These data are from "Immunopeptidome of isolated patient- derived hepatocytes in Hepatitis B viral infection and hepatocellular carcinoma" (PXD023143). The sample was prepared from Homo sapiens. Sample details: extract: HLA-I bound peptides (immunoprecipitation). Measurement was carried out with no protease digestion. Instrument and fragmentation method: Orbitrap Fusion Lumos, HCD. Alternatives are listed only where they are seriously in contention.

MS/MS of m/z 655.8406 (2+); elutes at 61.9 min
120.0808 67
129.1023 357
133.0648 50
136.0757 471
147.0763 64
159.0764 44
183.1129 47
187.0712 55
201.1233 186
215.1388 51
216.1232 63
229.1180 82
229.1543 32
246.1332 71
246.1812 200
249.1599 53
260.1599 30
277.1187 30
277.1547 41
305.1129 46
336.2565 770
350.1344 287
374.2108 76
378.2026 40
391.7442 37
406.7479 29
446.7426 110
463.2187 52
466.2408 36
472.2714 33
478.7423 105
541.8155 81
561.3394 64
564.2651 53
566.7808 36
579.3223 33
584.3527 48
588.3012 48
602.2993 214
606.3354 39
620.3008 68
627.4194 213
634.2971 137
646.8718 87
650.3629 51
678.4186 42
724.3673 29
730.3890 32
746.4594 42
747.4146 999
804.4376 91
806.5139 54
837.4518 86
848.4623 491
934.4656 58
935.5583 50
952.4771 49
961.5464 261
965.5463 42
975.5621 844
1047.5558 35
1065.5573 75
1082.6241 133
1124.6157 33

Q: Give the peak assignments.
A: 466.2408 [y_3], 579.3223 [y_4], 650.3629 [y_5], 747.4146 [y_6], 374.2108 [y_6²⁺], 848.4623 [y_7], 961.5464 [y_8], 1124.6157 [y_9], 187.0712 [b_2], 350.1344 [b_3], 463.2187 [b_4], 564.2651 [b_5], 730.3890 [y_6-NH3], 472.2714 [y_8-H2O²⁺], 159.0764 [a_2], 378.2026 [internal YLT], 136.0757 [Y immonium]

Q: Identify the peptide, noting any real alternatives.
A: DAYLTPAIQRY
Posterior probability: 99%
Next best: -

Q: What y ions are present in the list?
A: y3, y4, y5, y6, y7, y8 and y9.

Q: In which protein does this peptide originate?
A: 5-oxoprolinase (OPLAH, O14841), residues 238 to 248.